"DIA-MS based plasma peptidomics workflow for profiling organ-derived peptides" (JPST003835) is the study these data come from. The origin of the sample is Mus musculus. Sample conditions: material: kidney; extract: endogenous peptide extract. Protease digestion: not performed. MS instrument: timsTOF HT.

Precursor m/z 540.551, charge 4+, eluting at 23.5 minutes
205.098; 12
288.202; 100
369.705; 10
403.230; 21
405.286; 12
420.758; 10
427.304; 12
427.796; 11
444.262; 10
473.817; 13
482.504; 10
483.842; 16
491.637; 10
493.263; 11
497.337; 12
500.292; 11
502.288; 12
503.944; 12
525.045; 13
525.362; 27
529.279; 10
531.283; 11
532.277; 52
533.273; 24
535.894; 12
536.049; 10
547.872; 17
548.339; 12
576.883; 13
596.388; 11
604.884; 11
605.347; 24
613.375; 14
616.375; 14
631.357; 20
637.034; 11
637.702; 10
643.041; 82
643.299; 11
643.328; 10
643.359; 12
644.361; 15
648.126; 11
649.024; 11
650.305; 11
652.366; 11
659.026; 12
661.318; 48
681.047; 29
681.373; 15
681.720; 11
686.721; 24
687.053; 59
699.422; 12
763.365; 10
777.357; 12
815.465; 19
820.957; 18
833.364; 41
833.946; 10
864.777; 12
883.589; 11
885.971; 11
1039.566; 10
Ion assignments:
a(2)	205.10
y(2)	288.20
y(3)	403.23
b(13)+++	500.29
y(4)	532.28
p-H2O++++	536.05
y(15)+++	605.35
y(16)+++	643.04
y(5)-H2O	643.30
y(11)-H2O++	643.33
y(5)	661.32
y(17)+++	686.72
y(17)+++ isotope	687.05
y(7)	833.36
Matches:
1. TMLLRIKKTIQGDEEDLR (90%)
Modified residues: none
Elemental formula: C92H163N27O30S
Protein: Alpha-soluble NSF attachment protein (Napa, Q9DB05)
Residues: 278-295
Measured neutral mass: 2158.175 Da
Order not fixed by the main ion series: L4-Q11, G12-D13, L17-R18